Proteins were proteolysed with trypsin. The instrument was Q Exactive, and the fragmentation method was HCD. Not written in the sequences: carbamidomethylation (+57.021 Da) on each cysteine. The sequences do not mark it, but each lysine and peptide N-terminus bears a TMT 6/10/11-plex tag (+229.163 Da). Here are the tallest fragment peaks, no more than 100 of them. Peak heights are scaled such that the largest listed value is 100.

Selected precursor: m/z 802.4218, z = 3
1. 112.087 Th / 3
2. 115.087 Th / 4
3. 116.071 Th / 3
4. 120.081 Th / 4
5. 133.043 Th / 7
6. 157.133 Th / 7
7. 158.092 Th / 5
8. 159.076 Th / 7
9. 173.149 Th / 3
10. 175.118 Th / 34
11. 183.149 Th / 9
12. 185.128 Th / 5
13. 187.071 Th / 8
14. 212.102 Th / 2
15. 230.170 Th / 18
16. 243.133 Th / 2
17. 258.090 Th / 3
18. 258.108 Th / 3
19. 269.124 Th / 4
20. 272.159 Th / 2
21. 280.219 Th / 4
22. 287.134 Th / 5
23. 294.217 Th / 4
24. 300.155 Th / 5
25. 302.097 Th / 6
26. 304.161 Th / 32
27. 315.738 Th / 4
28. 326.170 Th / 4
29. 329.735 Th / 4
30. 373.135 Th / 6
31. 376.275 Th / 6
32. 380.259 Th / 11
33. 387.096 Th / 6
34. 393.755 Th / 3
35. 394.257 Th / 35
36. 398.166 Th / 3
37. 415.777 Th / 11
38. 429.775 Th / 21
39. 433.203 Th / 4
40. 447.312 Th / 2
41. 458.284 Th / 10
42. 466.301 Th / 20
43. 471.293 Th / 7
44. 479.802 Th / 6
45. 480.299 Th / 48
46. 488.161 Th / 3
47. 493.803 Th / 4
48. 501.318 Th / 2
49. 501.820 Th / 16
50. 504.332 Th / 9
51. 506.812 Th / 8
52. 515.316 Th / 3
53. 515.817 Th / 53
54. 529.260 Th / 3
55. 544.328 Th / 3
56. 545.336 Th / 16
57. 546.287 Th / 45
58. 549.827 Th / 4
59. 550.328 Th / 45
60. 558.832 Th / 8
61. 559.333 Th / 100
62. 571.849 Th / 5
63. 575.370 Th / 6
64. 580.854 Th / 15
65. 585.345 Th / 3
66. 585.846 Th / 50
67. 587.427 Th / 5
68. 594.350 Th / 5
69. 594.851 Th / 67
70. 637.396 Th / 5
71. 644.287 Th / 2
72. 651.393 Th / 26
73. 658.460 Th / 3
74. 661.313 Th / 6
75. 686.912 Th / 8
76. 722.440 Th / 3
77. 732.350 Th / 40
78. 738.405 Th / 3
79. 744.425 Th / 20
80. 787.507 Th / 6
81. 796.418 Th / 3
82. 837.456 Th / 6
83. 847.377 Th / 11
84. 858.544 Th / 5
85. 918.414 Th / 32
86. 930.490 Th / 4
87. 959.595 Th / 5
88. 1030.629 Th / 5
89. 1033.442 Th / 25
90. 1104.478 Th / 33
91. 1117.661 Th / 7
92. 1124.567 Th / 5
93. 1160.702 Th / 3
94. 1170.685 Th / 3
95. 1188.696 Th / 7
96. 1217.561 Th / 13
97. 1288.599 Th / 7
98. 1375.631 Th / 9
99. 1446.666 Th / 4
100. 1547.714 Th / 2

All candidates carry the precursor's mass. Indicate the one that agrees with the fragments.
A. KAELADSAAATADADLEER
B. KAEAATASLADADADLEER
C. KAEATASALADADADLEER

The answer is KAEATASALADADADLEER, option C.

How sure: secure
Interpreted peaks: 559.33 -> b7(2+), 594.85 -> b8(2+), 515.82 -> b6(2+), 585.85 -> b8-H2O(2+), 480.30 -> b5(2+), 546.29 -> y4, 550.33 -> b7-H2O(2+), 732.35 -> y6, 394.26 -> b3(2+), 175.12 -> y1, 1104.48 -> y10, 918.41 -> y8, 304.16 -> y2, 651.39 -> b9(2+), 1033.44 -> y9, 429.78 -> b4(2+), 744.43 -> b11(2+), 230.17 -> intact tag, 1217.56 -> y11, 847.38 -> y7, 1375.63 -> y13, 686.91 -> b10(2+), 187.07 -> internal AD, 506.81 -> b6-H2O(2+), 1188.70 -> b8, 159.08 -> internal AS, 1117.66 -> b7, 471.29 -> b5-H2O(2+), 1288.60 -> y12, 157.13 -> internal AL-CO, 302.10 -> internal DAD, 373.14 -> internal ADAD, 661.31 -> y5, 787.51 -> b3, 837.46 -> b13(2+), 185.13 -> internal AL, 959.60 -> b5, 858.54 -> b4, 158.09 -> y1-NH3, 300.16 -> internal LAD, 1030.63 -> b6, 287.13 -> y2-NH3, 587.43 -> b1, 1446.67 -> y14, 329.74 -> b2(2+), 930.49 -> b15(2+), 433.20 -> y3, 294.22 -> b1(2+), 529.26 -> y4-NH3, 258.11 -> internal ADA, 796.42 -> precursor-H2O(3+), 112.09 -> Imm-R-NH3, 658.46 -> b2, 1170.69 -> b8-H2O, 1160.70 -> a8, 243.13 -> internal LE, 644.29 -> y5-NH3, 272.16 -> internal SAL, 1547.71 -> y15